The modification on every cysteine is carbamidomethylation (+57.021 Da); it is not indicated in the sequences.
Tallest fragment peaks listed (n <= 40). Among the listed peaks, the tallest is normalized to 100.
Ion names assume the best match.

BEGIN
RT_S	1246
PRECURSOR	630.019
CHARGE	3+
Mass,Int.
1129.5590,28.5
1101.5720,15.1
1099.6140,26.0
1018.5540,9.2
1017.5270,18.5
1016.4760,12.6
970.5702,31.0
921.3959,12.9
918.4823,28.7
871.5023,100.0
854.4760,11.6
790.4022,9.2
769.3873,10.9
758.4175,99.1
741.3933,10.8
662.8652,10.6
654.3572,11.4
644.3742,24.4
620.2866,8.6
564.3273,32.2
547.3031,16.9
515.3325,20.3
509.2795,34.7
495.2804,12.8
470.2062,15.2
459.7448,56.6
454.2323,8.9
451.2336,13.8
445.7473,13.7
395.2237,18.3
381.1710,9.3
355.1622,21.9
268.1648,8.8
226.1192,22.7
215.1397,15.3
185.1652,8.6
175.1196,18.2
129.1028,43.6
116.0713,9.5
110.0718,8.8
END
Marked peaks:
110.07,H immonium
175.12,y1
226.12,int. PQ
268.16,int. GLP
355.16,int. PQE
395.22,b7++
454.23,int. PQEV
459.74,b8++
509.28,b9++
515.33,y4
547.30,b5-NH3
564.33,b5
644.37,y5
654.36,y11-NH3++
662.87,y11++
741.39,y6-NH3
758.42,y6
854.48,y7-NH3
871.50,y7
918.48,b8
970.57,y8
1099.61,y9
Interpretation: KHQGLPQEVLNENLLR (0.99)
Mods: none | Molecular formula: C82H138N26O25 | Bond coverage: 8 of 15 | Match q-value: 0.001 | Protein: Alpha-S1-casein (CSN1S1, P02662) | Protein positions: 22-37 | Neutral mass: 1887.035 Da | Termini: one end was not made by the enzyme | Order not fixed by the main ion series: K1-L5, P6-Q7, N13-L15

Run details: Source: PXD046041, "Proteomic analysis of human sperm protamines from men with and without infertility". The sample is from Homo sapiens. Sample conditions: material: sperm; extract: acid-extracted protamines, gel bands of protamine 1 and 2. The protein sample was treated with trypsin for digestion. Acquired on Orbitrap Fusion Lumos.